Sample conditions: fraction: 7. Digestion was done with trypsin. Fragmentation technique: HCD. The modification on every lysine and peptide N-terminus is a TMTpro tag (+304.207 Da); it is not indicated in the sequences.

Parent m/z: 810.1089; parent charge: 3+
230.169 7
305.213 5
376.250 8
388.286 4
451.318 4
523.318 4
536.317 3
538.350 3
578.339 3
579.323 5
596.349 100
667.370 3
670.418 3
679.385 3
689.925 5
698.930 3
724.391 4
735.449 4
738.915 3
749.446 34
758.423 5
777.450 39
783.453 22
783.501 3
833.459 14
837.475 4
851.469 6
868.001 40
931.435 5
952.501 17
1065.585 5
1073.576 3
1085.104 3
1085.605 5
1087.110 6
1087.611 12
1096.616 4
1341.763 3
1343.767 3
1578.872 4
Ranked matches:
* AFGSGIDIKPGT[+79.9663]PPIGGR, 99%
Modified residues: phosphorylation on T12
Chemical formula: C94[13C]14H177N24[15N]4O32P
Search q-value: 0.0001
Neutral mass: 2427.305 Da
Annotation:
230.169 7 ?
305.213 5 whole tag
376.250 8 b1
388.286 4 ?
451.318 4 ?
523.318 4 b2
536.317 3 ?
538.350 3 ?
578.339 3 ?
579.323 5 y6-NH3
596.349 100 y6
667.370 3 b4
670.418 3 ?
679.385 3 y7-H3PO4
689.925 5 y11-H3PO4 2+
698.930 3 ?
724.391 4 b5
735.449 4 ?
738.915 3 y11 2+
749.446 34 b9 2+
758.423 5 ?
777.450 39 precursor-H3PO4 3+
783.453 22 ?
783.501 3 ?
833.459 14 y9-H3PO4
837.475 4 b6
851.469 6 ?
868.001 40 b12-H3PO4 2+
931.435 5 y9
952.501 17 b7
1065.585 5 b8
1073.576 3 ?
1085.104 3 ?
1085.605 5 ?
1087.110 6 ?
1087.611 12 ?
1096.616 4 ?
1341.763 3 ?
1343.767 3 ?
1578.872 4 ?